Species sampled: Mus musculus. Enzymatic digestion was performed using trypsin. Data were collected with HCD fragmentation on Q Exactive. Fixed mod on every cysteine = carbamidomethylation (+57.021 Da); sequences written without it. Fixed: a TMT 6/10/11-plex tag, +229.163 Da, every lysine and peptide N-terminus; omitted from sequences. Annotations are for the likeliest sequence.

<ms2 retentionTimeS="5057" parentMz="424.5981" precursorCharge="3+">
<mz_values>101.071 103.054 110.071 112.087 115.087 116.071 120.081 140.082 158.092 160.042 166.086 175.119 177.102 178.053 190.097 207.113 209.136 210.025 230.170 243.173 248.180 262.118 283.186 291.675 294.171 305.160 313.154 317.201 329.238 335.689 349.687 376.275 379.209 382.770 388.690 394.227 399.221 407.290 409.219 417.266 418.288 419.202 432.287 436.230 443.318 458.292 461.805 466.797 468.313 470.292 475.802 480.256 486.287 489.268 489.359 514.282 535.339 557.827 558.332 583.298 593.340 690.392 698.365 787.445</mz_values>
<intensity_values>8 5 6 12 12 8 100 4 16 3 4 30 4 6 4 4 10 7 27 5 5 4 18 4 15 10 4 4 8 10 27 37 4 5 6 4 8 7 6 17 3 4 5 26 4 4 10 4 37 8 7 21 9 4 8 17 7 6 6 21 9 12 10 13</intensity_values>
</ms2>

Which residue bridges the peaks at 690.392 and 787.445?
Delta = 97.053; match: proline (P) (residue mass 97.053).

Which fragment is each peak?
175.119 y1; 409.219 y3; 480.256 y4; 593.340 y5; 690.392 y6; 787.445 y7; 394.227 y7 2+; 329.238 b1; 243.173 b2 2+; 432.287 b6 2+; 475.802 b7 2+; 158.092 y1-NH3; 305.160 y2-NH3; 468.313 b2-NH3; 283.186 b3-NH3 2+; 466.797 b7-H2O 2+; 112.087 R-NH3 immonium; 120.081 F immonium; 230.170 intact tag

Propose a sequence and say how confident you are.
VRPPLASFR - 0.99

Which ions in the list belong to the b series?
b1, b2, b6 and b7.